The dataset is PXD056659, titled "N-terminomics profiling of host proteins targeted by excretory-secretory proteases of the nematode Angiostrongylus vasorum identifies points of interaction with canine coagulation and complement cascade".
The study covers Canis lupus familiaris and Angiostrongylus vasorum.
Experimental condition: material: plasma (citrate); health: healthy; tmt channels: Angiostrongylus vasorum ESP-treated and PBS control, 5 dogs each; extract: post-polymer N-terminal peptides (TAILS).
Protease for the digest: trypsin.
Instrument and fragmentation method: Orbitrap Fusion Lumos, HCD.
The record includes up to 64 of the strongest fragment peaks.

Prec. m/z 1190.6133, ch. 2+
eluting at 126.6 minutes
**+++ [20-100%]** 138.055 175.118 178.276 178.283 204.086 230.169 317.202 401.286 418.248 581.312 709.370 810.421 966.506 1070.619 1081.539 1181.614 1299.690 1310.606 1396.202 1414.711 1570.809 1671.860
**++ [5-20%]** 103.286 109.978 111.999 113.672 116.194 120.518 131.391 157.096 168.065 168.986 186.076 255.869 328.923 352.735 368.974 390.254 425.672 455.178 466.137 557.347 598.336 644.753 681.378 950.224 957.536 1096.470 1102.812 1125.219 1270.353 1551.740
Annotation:
mz,ion
175.12,y(1) +R
401.29,y(3) +LL
957.54,y(8)
1070.62,y(9) +L
1299.69,y(11) +ND
1414.71,y(12) +D
1570.81,y(14) +GV
1671.86,y(15) +T
317.20,b(1) +[TMT6plex]-S
418.25,b(2) +T
581.31,b(3) +Y
709.37,b(4) +Q
810.42,b(5) +T
966.51,b(7) +GV
1081.54,b(8) +D
1310.61,b(10) +ND
1551.74,b(12) +LQ
390.25,a(2)
681.38,a(4)
1181.61,prec-H2O^2
157.10,int GV
230.17,tag ion
Likeliest peptide: [TMT6plex]-STYQTGVDNDLQALEDLLR (99%)
Modified residues: a TMT 6/10/11-plex tag on the N-terminus | Molecular formula: C99[13C]4H167N26[15N]O37 | Calculated monoisotopic mass: 2379.2121 Da | Mass error: -0.0 ppm | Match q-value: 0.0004